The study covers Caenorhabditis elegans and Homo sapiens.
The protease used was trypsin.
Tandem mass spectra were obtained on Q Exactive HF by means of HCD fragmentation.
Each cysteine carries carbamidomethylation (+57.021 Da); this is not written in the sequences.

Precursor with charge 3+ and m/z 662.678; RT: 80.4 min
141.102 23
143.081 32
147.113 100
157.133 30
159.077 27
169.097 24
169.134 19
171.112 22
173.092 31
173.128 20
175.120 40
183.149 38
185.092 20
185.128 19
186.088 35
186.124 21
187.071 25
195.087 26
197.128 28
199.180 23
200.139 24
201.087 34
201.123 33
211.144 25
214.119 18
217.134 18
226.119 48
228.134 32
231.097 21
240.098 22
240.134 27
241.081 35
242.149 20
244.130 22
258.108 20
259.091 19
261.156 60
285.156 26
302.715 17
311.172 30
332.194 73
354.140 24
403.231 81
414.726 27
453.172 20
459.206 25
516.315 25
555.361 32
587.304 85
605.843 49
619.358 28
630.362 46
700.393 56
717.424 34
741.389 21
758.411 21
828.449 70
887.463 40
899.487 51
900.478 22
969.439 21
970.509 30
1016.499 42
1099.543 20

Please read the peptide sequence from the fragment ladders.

The precursor at m/z 662.678, charge 3+, has a neutral mass of 1985.012 Da.

y ladder from the C-terminus, baseline water + proton = 19.018:
y1 147.113: +128.095 = K
y2 261.156: +114.043 = N
y3 332.194: +71.038 = A
y4 403.231: +71.037 = A
y5 516.315: +113.084 = L/I
y6 630.362: +114.047 = N
y7 758.411: +128.049 = Q
y8 887.463: +129.052 = E
y9 1016.499: +129.036 = E
Gap from the last y ion to MH+: 969.52 = a gap, left open

b series, N-terminal end first, starting from the mass of a proton (1.007):
b(n) 587.304: +586.297 = a gap, left open
b(n) 700.393: +113.089 = L/I
b(n) 828.449: +128.056 = Q
b(n) 899.487: +71.038 = A
b(n) 970.509: +71.022 = A

Putting the steps together: {586.297}LQAAEEQNLAANK. This is not a full sequence. I and L are not distinguished.

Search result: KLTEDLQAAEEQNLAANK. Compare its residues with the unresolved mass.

586.297 = KLTED (calculated 586.296)
The whole peptide comes to 1985.007 Da, against 1985.012 measured.

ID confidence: 0.99
Annotated peaks: y_1 = 147.113, b_5 = 587.304, y_4 = 403.231, y_3 = 332.194, b_7 = 828.449, y_2 = 261.156, b_6 = 700.393, b_8 = 899.487, y_6 = 630.362, y_9 = 1016.499, y_8 = 887.463, internal EE-H2O = 241.081, internal AN = 186.088, internal AE = 201.087, internal NL = 228.134, internal AA = 143.081, internal AE-CO = 173.092, internal LA-CO = 157.133, b_9 = 970.509, b_7 2+ = 414.726, b_5-H2O 2+ = 285.156, y_5 = 516.315, internal LTED = 459.206, internal NL-CO = 200.139, y_2-NH3 = 244.130, internal EQ-H2O = 240.098, y_7 = 758.411, internal TE = 231.097, y_7-NH3 = 741.389, internal EQ = 258.108, internal LQ = 242.149, internal LA = 185.128, internal EE = 259.091